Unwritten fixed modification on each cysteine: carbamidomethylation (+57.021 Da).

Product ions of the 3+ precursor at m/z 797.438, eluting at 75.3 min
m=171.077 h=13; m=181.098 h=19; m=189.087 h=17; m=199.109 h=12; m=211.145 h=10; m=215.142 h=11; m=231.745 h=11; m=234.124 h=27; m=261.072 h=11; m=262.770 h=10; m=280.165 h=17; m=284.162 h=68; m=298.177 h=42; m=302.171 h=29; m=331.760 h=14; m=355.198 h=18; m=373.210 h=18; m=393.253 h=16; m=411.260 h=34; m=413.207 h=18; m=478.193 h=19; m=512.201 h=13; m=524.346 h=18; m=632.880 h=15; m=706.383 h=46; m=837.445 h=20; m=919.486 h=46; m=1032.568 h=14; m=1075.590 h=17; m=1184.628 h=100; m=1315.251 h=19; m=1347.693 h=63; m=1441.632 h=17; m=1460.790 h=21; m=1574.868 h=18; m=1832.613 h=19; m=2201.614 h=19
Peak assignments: {"y_10": 1184.628, "b_3-H2O": 284.162, "y_11": 1347.693, "internal PTV": 298.177, "internal PTVL": 411.260, "b_3": 302.171, "y_12": 1460.790, "y_7": 837.445, "internal PT-H2O": 181.098, "b_4-H2O": 355.198, "b_4": 373.210, "internal PTVLL": 524.346, "internal PTV-H2O": 280.165, "b_2": 189.087, "y_3": 393.253, "b_2-H2O": 171.077, "internal PT": 199.109, "internal PL": 211.145}
Candidate: STLAFPTVLLYPLHLESDFVK
Confidence in the match: highly likely, 90%
Modifications: none
Molecular formula: C115H176N24O31
Intensity explained: 60%
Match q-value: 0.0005
From protein: Cns1/TTC4 wheel domain-containing protein (FUG_LOCUS350193, A0A4U9EFT3)
Protein positions: 297-317
Organism: Gibberella zeae
Order not fixed by the main ion series: S1-T2, F5-L9, P12-H14, L15-D18, F19-K21

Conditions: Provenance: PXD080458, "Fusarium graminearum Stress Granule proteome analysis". Species of origin: Fusarium graminearum. Sample conditions: extract: stress granule-enriched fraction. The digestion used trypsin. MS used: Q Exactive.